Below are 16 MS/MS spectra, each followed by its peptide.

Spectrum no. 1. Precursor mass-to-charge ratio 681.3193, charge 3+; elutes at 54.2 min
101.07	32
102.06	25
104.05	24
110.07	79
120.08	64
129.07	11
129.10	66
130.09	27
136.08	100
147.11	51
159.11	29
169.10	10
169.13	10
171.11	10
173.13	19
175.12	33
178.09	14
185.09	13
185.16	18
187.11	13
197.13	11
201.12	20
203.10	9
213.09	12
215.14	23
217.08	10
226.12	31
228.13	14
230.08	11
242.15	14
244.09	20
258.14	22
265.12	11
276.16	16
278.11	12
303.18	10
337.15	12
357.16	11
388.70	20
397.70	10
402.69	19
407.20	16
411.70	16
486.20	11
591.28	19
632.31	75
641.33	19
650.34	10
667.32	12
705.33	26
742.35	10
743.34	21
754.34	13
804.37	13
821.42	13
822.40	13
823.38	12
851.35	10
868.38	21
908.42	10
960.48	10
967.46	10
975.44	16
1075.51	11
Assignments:
- 101.07: Imm-Q
- 102.06: Imm-E
- 104.05: Imm-M
- 120.08: Imm-F
- 129.10: y1-H2O
- 130.09: y1-NH3
- 136.08: Imm-Y
- 147.11: y1
- 258.14: y2-H2O
- 276.16: y2
- 357.16: int. PQM
- 407.20: y3
- 591.28: b5
- 632.31: y5
- 742.35: y6-H2O
- 743.34: y6-NH3
- 754.34: b6
- 851.35: b7-NH3
- 868.38: b7
- 960.48: y8
- 967.46: b8
- 1075.51: y9
Ranking:
1. KADFEYNVDSLQPQMEK, fairly high, 90%
Mass error: -5.0 ppm; Explained intensity: 48%; Cleavages seen: 9 of 16

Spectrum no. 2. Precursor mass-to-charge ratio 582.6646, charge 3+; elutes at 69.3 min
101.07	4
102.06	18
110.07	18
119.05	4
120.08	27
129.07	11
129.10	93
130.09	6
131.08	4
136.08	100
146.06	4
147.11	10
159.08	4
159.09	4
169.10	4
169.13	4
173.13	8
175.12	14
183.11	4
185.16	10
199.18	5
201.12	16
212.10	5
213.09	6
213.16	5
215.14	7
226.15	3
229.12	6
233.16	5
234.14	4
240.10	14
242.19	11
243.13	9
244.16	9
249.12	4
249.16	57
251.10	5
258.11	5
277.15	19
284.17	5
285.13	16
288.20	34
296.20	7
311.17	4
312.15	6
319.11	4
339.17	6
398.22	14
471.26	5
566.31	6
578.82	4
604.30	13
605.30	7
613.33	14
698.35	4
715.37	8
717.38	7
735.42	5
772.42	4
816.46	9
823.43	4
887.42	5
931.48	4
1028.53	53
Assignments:
- 136.08: Imm-Y
- 173.13: int. LS-CO
- 175.12: y1
- 183.11: int. LS-H2O
- 185.16: int. VL-CO
- 201.12: int. LS
- 213.09: int. PD
- 213.16: int. VL
- 226.15: int. KP
- 229.12: int. DL
- 242.19: int. LK
- 249.16: a2
- 277.15: b2
- 288.20: y2
- 312.15: int. PDV
- 578.82: y10++
- 604.30: y5
- 717.38: y6
- 735.42: y13++
- 816.46: y7
- 931.48: y8
- 1028.53: y9
Ranking:
1. YLLSLKPDVLSNDLR, high, 99%
Mass error: -0.2 ppm; Explained intensity: 50%; Cleavages seen: 9 of 14

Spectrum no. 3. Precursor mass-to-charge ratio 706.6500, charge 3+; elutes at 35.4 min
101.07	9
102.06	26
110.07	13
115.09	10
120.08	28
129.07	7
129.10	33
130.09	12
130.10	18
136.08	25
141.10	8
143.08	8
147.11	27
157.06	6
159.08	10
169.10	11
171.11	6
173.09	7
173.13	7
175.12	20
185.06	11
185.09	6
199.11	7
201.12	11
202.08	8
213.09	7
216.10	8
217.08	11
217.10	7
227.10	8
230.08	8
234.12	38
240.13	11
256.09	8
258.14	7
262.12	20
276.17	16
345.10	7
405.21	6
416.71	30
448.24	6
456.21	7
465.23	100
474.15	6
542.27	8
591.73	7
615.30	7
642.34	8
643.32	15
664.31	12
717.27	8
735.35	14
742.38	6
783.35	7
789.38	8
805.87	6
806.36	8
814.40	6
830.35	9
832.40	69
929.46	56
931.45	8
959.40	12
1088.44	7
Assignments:
- 102.06: Imm-E
- 129.10: y1-H2O
- 130.09: y1-NH3
- 141.10: int. PA-CO
- 147.11: y1
- 159.08: int. AS
- 169.10: int. PA
- 171.11: int. TP-CO
- 173.09: int. AT
- 199.11: int. TP
- 202.08: a2
- 217.08: int. SE
- 230.08: b2
- 258.14: y2-H2O
- 345.10: b3
- 416.71: y8++
- 448.24: y4
- 465.23: y9++
- 474.15: b4
- 664.31: y6
- 717.27: b6
- 735.35: y7
- 814.40: y8-H2O
- 830.35: b7
- 832.40: y8
- 929.46: y9
- 959.40: b8
- 1088.44: b9
Ranking:
1. DNDEKDLEETPPASEATEK, high, 99%
Mass error: -0.1 ppm; Explained intensity: 56%; Cleavages seen: 13 of 18

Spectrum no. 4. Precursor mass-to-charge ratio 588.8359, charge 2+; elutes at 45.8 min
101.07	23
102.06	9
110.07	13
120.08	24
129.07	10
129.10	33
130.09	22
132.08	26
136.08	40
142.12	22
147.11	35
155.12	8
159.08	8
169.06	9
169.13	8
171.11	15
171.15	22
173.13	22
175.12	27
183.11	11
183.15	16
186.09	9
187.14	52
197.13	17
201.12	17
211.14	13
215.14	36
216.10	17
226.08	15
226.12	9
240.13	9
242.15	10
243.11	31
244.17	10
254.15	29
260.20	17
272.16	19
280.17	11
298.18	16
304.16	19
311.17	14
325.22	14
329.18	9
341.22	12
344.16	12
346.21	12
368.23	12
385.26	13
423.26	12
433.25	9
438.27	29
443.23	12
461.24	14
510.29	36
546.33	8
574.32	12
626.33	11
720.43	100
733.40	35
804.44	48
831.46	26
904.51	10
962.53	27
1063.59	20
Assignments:
- 101.07: Imm-Q
- 129.10: y1-H2O
- 130.09: y1-NH3
- 136.08: Imm-Y
- 147.11: y1
- 187.14: a2
- 197.13: b2-H2O
- 215.14: b2
- 260.20: y2
- 280.17: int. PIS-H2O
- 298.18: int. PIS
- 311.17: b3-H2O
- 329.18: b3
- 344.16: int. TNQ
- 423.26: y3
- 461.24: int. PISY
- 510.29: y4
- 574.32: int. PISYL
- 720.43: y6
- 831.46: y7-NH3
- 962.53: y8
Ranking:
1. ITNQPISYLK, high, 99%
Mass error: +1.9 ppm; Explained intensity: 44%; Cleavages seen: 7 of 9

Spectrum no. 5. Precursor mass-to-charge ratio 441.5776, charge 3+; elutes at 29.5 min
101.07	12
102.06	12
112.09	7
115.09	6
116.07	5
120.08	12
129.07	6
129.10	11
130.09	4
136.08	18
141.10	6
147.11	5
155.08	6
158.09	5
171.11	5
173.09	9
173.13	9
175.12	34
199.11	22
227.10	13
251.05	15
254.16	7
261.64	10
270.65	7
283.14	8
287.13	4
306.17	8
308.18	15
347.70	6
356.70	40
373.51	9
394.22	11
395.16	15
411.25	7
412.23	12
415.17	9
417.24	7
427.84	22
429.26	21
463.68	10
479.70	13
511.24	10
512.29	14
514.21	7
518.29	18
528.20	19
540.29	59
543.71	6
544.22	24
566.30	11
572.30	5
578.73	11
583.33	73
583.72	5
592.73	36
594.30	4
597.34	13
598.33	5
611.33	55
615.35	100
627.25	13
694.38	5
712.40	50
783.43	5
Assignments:
- 101.07: Imm-Q
- 102.06: Imm-E
- 112.09: Imm-R-NH3
- 155.08: int. PG
- 158.09: y1-NH3
- 171.11: int. PT-CO
- 175.12: y1
- 199.11: int. PT
- 254.16: b2
- 261.64: b5-H2O++
- 270.65: b5++
- 287.13: y2-NH3
- 306.17: b6++
- 308.18: y5++
- 347.70: y6-H2O++
- 356.70: y6++
- 394.22: b4-H2O
- 412.23: b4
- 417.24: y3
- 512.29: a5
- 518.29: y4
- 540.29: b5
- 583.33: a6
- 594.30: b6-NH3
- 597.34: y5-H2O
- 611.33: b6
- 615.35: y5
- 694.38: y6-H2O
- 712.40: y6
- 783.43: y7
Ranking:
1. RPGTQAPPTLER, high, 99%
Mass error: +0.5 ppm; Explained intensity: 62%; Cleavages seen: 8 of 11

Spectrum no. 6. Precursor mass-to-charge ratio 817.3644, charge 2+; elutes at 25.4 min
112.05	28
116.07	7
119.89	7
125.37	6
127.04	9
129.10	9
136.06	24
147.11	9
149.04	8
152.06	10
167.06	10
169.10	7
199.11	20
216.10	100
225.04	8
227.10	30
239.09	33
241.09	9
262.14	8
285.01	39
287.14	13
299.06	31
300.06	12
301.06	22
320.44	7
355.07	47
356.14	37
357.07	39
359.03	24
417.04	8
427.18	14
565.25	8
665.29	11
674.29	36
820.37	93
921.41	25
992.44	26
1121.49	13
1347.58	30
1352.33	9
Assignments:
- 129.10: y1-H2O
- 147.11: y1
- 169.10: int. AP
- 199.11: int. TP
- 216.10: b2
- 227.10: int. PE
- 262.14: y2
- 287.14: b3
- 356.14: int. PEE
- 427.18: int. APEE
- 565.25: y5
- 665.29: y13-H2O++
- 674.29: y13++
- 820.37: y8
- 921.41: y9
- 992.44: y10
- 1121.49: y11
- 1347.58: y13
Ranking:
1. TNAPEEATPSATSDDK, high, 99%
Mass error: +1.7 ppm; Explained intensity: 55%; Cleavages seen: 9 of 15

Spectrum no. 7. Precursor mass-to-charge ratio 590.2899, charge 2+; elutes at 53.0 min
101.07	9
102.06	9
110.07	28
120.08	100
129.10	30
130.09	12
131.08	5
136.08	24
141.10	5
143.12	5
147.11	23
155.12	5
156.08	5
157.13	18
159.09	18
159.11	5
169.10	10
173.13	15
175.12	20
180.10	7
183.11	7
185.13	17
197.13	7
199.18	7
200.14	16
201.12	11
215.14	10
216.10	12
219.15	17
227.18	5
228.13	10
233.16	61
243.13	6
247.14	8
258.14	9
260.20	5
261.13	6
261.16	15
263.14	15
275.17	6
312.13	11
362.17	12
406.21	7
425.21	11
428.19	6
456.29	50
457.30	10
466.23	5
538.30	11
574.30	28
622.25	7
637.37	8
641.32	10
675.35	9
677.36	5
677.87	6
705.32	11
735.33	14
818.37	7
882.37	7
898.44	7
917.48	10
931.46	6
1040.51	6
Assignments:
- 129.10: y1-H2O
- 130.09: y1-NH3
- 147.11: y1
- 157.13: a2
- 185.13: b2
- 622.25: y5
- 735.33: y6
- 818.37: y7-CH4SO
- 882.37: y7
- 931.46: y8-CH4SO
Ranking:
1. LALM(+15.99)LNDMDK, fairly high, 90%
Mass error: -1.9 ppm; Explained intensity: 16%; Cleavages seen: 5 of 9

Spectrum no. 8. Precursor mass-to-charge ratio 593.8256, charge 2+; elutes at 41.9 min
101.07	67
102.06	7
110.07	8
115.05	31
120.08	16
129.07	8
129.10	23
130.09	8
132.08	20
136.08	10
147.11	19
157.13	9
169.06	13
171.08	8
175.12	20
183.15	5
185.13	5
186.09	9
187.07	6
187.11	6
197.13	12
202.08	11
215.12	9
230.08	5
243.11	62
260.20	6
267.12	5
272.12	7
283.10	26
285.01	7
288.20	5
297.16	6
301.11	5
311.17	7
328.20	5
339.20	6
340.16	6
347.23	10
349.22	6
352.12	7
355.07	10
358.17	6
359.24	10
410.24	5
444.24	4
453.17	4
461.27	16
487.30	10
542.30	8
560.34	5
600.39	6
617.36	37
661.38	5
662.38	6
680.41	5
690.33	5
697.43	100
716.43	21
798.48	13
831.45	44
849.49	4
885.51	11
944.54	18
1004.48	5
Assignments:
- 101.07: Imm-Q
- 115.05: b2
- 129.10: y1-H2O
- 130.09: y1-NH3
- 147.11: y1
- 215.12: a3
- 243.11: b3
- 260.20: y2
- 272.12: int. DVG
- 347.23: y3
- 358.17: int. GVNS
- 444.24: y4-NH3
- 461.27: y4
- 560.34: y5
- 617.36: y6
- 716.43: y7
- 831.45: y8
- 944.54: y9
Ranking:
1. GGQIDVGVNSIK, high, 99%
Mass error: +1.1 ppm; Explained intensity: 45%; Cleavages seen: 10 of 11

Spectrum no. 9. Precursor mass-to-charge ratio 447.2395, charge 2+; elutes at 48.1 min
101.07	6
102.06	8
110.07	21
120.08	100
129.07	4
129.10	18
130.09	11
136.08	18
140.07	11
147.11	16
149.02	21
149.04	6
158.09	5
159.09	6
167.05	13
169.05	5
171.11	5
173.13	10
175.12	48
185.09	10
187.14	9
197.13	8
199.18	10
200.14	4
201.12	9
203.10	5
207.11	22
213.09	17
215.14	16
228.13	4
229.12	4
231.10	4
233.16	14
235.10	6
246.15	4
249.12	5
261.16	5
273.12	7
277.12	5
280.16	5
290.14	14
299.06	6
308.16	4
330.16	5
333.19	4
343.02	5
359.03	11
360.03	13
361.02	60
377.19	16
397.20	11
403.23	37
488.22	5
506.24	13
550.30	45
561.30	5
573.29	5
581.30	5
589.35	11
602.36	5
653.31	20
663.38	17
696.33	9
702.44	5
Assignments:
- 102.06: a1
- 120.08: Imm-F
- 158.09: y1-NH3
- 175.12: y1
- 203.10: a2
- 213.09: b2-H2O
- 231.10: b2
- 273.12: y2-NH3
- 290.14: y2
- 403.23: y3
- 550.30: y4
- 663.38: y5
Ranking:
1. ETLFLDR, high, 99%
Mass error: -1.1 ppm; Explained intensity: 37%; Cleavages seen: 5 of 6

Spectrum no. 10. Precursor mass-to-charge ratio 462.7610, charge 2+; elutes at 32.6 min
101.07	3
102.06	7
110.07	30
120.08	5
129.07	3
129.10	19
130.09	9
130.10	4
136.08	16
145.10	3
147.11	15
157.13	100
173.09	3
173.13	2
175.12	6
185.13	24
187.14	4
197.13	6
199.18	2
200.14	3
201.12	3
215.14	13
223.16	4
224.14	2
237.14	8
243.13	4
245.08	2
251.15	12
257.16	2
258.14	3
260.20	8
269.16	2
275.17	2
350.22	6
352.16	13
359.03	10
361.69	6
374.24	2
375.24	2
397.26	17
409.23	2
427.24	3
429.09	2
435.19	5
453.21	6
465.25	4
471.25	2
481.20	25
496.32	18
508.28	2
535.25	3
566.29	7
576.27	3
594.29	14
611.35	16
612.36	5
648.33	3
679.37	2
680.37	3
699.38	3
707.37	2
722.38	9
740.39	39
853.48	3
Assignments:
- 102.06: Imm-E
- 110.07: Imm-H
- 129.10: y1-H2O
- 130.09: y1-NH3
- 147.11: y1
- 157.13: a2
- 185.13: b2
- 215.14: int. LE-CO
- 223.16: int. HL-CO
- 237.14: int. VH
- 243.13: int. LE
- 245.08: int. ED
- 251.15: int. HL
- 260.20: y2
- 352.16: int. DVH
- 361.69: y6-H2O++
- 397.26: y3
- 427.24: y7++
- 465.25: int. DVHL
- 481.20: int. EDVH
- 496.32: y4
- 611.35: y5
- 722.38: y6-H2O
- 740.39: y6
- 853.48: y7
Ranking:
1. ALEDVHLK, high, 99%
Mass error: -0.2 ppm; Explained intensity: 72%; Cleavages seen: 7 of 7

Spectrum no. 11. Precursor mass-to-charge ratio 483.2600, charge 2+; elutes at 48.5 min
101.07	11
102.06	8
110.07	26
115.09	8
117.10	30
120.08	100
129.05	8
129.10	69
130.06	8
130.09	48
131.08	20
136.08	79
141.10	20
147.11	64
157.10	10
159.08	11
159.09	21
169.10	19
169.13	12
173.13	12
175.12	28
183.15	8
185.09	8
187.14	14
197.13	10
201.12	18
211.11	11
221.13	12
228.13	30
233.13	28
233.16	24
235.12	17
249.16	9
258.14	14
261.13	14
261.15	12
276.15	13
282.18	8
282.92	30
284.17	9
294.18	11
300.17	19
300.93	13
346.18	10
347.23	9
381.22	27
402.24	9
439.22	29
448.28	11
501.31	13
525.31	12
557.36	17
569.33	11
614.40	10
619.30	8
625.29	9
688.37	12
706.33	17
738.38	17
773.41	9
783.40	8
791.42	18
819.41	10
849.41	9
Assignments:
- 101.07: Imm-Q
- 102.06: Imm-E
- 129.10: y1-H2O
- 130.09: y1-NH3
- 136.08: Imm-Y
- 147.11: y1
- 159.09: Imm-W
- 211.11: b2-NH3
- 228.13: b2
- 258.14: y2-H2O
- 276.15: y2
- 439.22: y3
- 625.29: y4
- 738.38: y5
- 849.41: y6-NH3
Ranking:
1. VQLWYEK, high, 99%
Mass error: +3.8 ppm; Explained intensity: 36%; Cleavages seen: 5 of 6

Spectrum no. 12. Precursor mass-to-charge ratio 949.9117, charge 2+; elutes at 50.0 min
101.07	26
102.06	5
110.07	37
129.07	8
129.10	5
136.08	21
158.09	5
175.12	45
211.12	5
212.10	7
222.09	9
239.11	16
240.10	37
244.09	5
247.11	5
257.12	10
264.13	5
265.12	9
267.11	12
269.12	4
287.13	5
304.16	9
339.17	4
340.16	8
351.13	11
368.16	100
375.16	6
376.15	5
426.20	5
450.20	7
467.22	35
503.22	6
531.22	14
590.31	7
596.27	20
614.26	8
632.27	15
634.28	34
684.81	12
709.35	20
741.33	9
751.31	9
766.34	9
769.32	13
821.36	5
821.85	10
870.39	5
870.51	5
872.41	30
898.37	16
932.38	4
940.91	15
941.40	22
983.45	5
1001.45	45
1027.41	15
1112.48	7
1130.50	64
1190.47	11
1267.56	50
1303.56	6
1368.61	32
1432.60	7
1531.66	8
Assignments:
- 101.07: Imm-Q
- 102.06: Imm-E
- 110.07: Imm-H
- 136.08: Imm-Y
- 158.09: y1-NH3
- 175.12: y1
- 211.12: int. TH-CO
- 212.10: a2
- 222.09: b2-H2O
- 239.11: int. TH
- 240.10: b2
- 247.11: int. YT-H2O
- 257.12: int. QQ
- 265.12: int. YT
- 267.11: int. HE
- 287.13: y2-NH3
- 304.16: y2
- 340.16: a3
- 351.13: b3-NH3
- 368.16: b3
- 450.20: y3-NH3
- 467.22: y3
- 503.22: a4
- 531.22: b4
- 596.27: y4
- 614.26: b5-H2O
- 632.27: b5
- 634.28: y9++
- 684.81: y10++
- 709.35: y5
- 741.33: a6
- 751.31: b6-H2O
- 766.34: y11++
- 769.32: b6
- 821.36: y12-H2O++
- 821.85: y12-NH3++
- 872.41: y6
- 898.37: b7
- 940.91: prec-H2O++
- 941.40: prec-NH3++
- 983.45: y7-H2O
- 1001.45: y7
- 1027.41: b8
- 1112.48: y8-H2O
- 1130.50: y8
- 1190.47: b9
- 1267.56: y9
- 1303.56: b10
- 1368.61: y10
- 1432.60: b11
- 1531.66: y11
Ranking:
1. (-17.03)-QQQYTHEEYLEYER, high, 99%
Mass error: -1.6 ppm; Explained intensity: 93%; Cleavages seen: 12 of 13

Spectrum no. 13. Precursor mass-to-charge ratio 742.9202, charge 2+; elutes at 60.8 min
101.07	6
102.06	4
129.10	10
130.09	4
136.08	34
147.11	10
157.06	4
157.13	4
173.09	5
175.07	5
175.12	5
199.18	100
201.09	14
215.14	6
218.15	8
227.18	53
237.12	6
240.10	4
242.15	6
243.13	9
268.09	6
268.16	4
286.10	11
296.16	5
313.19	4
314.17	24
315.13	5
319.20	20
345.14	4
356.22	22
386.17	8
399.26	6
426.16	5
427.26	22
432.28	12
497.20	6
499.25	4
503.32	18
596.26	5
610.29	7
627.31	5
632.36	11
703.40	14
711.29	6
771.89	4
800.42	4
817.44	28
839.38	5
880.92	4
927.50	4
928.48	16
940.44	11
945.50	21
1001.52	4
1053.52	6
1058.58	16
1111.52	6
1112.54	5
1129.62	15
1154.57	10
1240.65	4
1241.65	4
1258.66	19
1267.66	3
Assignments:
- 101.07: Imm-Q
- 102.06: Imm-E
- 129.10: y1-H2O
- 130.09: y1-NH3
- 147.11: y1
- 173.09: int. TA
- 199.18: a2
- 201.09: int. EA
- 215.14: int. LT
- 218.15: y2
- 227.18: b2
- 242.15: int. LQ
- 243.13: int. IE
- 296.16: int. IEA-H2O
- 313.19: int. ALQ
- 314.17: int. IEA
- 315.13: int. NAE
- 319.20: y3
- 356.22: b3
- 386.17: int. NAEA
- 399.26: a4
- 427.26: b4
- 432.28: y4
- 503.32: y5
- 632.36: y6
- 703.40: y7
- 800.42: y8-NH3
- 817.44: y8
- 928.48: y9-NH3
- 945.50: y9
- 1058.58: y10
- 1129.62: y11
- 1240.65: y12-H2O
- 1241.65: y12-H2O iso1
- 1258.66: y12
Ranking:
1. LIEALQNAEALTAK, high, 99%
Mass error: +0.8 ppm; Explained intensity: 74%; Cleavages seen: 12 of 13

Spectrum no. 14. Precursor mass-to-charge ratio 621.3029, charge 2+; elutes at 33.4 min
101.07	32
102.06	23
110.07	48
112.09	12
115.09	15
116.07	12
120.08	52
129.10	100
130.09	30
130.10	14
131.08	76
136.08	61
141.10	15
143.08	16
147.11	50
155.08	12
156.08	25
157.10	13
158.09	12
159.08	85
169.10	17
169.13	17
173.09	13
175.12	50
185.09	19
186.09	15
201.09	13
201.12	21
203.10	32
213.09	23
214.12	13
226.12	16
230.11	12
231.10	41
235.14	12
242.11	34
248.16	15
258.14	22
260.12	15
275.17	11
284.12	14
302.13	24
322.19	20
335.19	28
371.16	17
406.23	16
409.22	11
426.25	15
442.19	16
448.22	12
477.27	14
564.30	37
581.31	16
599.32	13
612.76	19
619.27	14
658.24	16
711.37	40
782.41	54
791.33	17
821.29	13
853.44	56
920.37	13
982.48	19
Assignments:
- 102.06: Imm-E
- 115.09: int. AA-CO
- 120.08: Imm-F
- 129.10: y1-H2O
- 130.09: y1-NH3
- 131.08: a2
- 143.08: int. AA
- 147.11: y1
- 155.08: int. AT-H2O
- 159.08: b2
- 173.09: int. AT
- 201.09: int. EA
- 203.10: int. TE-CO
- 213.09: int. TE-H2O
- 230.11: int. SAA
- 231.10: int. TE
- 242.11: b3-H2O
- 248.16: y2
- 260.12: b3
- 284.12: int. ATE-H2O
- 302.13: int. ATE
- 335.19: y3
- 371.16: b4-H2O
- 406.23: y4
- 442.19: b5-H2O
- 477.27: y5
- 564.30: y6
- 711.37: y7
- 782.41: y8
- 853.44: y9
- 982.48: y10
Ranking:
1. SATEAAFSAASTK, high, 99%
Mass error: -1.8 ppm; Explained intensity: 61%; Cleavages seen: 11 of 12

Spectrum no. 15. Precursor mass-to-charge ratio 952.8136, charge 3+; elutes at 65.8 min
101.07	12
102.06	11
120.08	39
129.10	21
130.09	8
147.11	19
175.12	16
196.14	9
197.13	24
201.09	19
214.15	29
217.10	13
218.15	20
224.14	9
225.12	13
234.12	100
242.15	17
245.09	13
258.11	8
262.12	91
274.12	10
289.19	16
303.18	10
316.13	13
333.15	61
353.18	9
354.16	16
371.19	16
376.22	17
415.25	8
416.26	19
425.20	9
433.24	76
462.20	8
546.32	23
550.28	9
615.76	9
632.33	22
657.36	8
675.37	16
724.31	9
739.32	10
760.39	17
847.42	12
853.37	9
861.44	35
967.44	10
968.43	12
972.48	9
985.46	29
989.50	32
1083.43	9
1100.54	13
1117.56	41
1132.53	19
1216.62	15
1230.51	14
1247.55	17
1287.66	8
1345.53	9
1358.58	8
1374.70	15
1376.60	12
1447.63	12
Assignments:
- 101.07: a1
- 102.06: Imm-E
- 175.12: y1
- 214.15: a2
- 224.14: b2-H2O
- 225.12: b2-NH3
- 242.15: b2
- 303.18: y2
- 353.18: b3-H2O
- 354.16: b3-NH3
- 371.19: b3
- 416.26: y3
- 425.20: b4-NH3
- 550.28: y9-H2O++
- 632.33: y5
- 739.32: b7-NH3
- 760.39: y6
- 853.37: b8-H2O
- 861.44: y7
- 967.44: b9-NH3
- 972.48: y8-NH3
- 989.50: y8
- 1100.54: y9-NH3
- 1117.56: y9
- 1216.62: y10
- 1287.66: y11
- 1374.70: y12
Ranking:
1. QLEAENADLKQELSAVQQTQSELQR, high, 99%
Mass error: -2.5 ppm; Explained intensity: 35%; Cleavages seen: 13 of 24

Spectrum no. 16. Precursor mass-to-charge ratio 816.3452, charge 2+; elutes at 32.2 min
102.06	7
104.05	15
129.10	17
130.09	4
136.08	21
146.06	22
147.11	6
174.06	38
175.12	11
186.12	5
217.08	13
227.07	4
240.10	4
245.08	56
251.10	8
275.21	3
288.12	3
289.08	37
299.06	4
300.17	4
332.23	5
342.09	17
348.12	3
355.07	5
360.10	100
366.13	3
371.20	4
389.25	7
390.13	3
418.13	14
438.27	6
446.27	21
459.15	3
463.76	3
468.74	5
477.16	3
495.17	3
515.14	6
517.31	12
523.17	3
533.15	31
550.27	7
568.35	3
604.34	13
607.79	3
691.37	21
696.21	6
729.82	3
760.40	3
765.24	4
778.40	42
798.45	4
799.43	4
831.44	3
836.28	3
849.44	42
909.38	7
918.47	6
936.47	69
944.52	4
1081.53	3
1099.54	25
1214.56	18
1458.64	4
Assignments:
- 102.06: Imm-E
- 104.05: Imm-M
- 129.10: y1-H2O
- 130.09: y1-NH3
- 136.08: Imm-Y
- 146.06: a1
- 147.11: y1
- 174.06: b1
- 186.12: int. GK
- 217.08: int. DE-CO
- 227.07: int. DE-H2O
- 245.08: int. DE
- 251.10: int. YS
- 275.21: y2
- 289.08: b2
- 300.17: int. GGGK
- 332.23: y3
- 342.09: int. DED-H2O
- 348.12: int. DYS-H2O
- 360.10: int. DED
- 366.13: int. DYS
- 389.25: y4
- 418.13: b3
- 446.27: y5
- 468.74: y11++
- 495.17: int. EDYS
- 515.14: b4-H2O
- 517.31: y6
- 523.17: int. DEDY
- 533.15: b4
- 550.27: y12++
- 604.34: y7
- 607.79: y13++
- 691.37: y8
- 696.21: b5
- 729.82: y15++
- 760.40: y9-H2O
- 765.24: b6-H2O
- 778.40: y9
- 831.44: y10-H2O
- 836.28: b7-H2O
- 849.44: y10
- 918.47: y11-H2O
- 936.47: y11
- 1081.53: y12-H2O
- 1099.54: y12
- 1214.56: y13
- 1458.64: y15
Ranking:
1. (+42.01)-MDEDYSASSSAGGGKK, high, 99%
Mass error: -1.4 ppm; Explained intensity: 92%; Cleavages seen: 15 of 15

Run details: Origin (species): Drosophila melanogaster. Digestion protease: trypsin. The measurements used Q Exactive as the mass spectrometer and HCD for fragmentation.